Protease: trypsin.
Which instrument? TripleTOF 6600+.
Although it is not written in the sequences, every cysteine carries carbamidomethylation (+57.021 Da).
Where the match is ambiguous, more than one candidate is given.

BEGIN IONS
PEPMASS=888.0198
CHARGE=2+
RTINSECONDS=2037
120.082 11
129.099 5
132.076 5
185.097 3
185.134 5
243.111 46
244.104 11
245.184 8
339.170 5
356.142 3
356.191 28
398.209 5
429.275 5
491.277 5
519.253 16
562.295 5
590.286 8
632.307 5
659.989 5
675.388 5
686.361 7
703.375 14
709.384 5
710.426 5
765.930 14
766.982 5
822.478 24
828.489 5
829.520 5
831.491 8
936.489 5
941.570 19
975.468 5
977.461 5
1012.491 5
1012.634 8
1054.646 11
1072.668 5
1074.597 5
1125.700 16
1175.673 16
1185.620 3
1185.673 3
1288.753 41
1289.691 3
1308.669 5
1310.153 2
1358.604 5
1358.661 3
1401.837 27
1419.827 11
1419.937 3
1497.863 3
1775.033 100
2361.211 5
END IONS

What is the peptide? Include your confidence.
NQIYAIKDKIETLLI
Probability correct: 99%

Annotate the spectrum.
243.111 is b2, 245.184 is y2, 339.170 is b3-17, 356.191 is b3, 519.253 is b4, 562.295 is a5, 590.286 is b5, 686.361 is b6-17, 703.375 is b6, 709.384 is b12^2, 710.426 is y12^2, 765.930 is b13^2, 766.982 is y13^2, 822.478 is b14^2, 1054.646 is y9-18, 1072.668 is y9, 1074.597 is b9, 1401.837 is y12-18, 1419.827 is y12, 1775.033 is parent

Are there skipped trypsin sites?
The sequence shows 2: after K7 and K9.